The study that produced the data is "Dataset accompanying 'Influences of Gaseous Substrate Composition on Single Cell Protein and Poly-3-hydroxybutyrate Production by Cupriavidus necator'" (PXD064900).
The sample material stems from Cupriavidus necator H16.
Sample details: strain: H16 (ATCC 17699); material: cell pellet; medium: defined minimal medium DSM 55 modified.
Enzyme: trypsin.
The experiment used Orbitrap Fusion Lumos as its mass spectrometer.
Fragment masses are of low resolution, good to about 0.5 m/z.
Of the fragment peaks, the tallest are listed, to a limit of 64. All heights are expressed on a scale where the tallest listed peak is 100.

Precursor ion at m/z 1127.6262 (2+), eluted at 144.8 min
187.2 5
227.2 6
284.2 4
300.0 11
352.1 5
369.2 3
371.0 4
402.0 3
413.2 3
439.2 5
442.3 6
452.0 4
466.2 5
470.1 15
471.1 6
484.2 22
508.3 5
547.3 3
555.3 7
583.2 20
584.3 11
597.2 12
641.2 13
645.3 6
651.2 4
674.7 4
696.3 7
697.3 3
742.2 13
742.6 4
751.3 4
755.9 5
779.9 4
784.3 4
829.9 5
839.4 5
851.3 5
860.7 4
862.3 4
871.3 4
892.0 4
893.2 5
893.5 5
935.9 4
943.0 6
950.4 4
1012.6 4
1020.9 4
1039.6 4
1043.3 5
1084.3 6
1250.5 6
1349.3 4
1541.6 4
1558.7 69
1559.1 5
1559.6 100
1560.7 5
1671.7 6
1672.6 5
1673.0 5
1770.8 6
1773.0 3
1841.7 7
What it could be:
  GEIIAVLPIVNYTETPQAGLR (99%)
PTMs: none
Calculated monoisotopic mass: 2253.2369 Da
Mass error: +0.4 ppm
Residues whose order the peaks leave open: G1-I3, P8-I9, V10-T13, P16-R21
Assigned peaks: y6 at 641.2, y7 at 742.2, y8 at 871.3, y12++ at 674.7, y14 at 1558.7, y14++ at 779.9, y15 at 1671.7, y16 at 1770.8, y17 at 1841.7, b3 at 300.0, b4 at 413.2, b5 at 484.2, b6 at 583.2, b7 at 696.3, y14-NH3 at 1541.6, b5-H2O at 466.2, a6 at 555.3, b7 isotope at 697.3, y15 isotope at 1672.6